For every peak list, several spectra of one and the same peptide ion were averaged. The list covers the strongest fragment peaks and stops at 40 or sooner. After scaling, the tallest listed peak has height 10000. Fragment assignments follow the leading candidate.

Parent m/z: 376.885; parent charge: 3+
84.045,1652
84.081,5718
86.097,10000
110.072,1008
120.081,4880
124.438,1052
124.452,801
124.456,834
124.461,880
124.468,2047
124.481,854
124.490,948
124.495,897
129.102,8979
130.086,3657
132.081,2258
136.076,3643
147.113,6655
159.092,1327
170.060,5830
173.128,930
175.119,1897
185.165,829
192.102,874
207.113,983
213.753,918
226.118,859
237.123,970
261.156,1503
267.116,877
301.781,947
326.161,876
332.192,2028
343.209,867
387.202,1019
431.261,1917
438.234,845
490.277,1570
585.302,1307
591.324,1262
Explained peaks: 84.045 a1; 84.081 immonium K-NH3; 86.097 immonium L/I; 120.081 immonium F; 129.102 y1-H2O; 130.086 y1-NH3; 147.113 y1; 261.156 y2; 332.192 y3; 431.261 y4; 438.234 b4; 585.302 b5
Proposed peptides:
1) E(pyro)KPTFLVANK | secure
Explained intensity: 56%
Protein match: GTPase Der (der, P0A6P5)
Location: 110-119
Species: Escherichia coli
Residues the ladder does not order: E1-T4

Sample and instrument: Organism(s): Escherichia coli. Precursors were fragmented using HCD.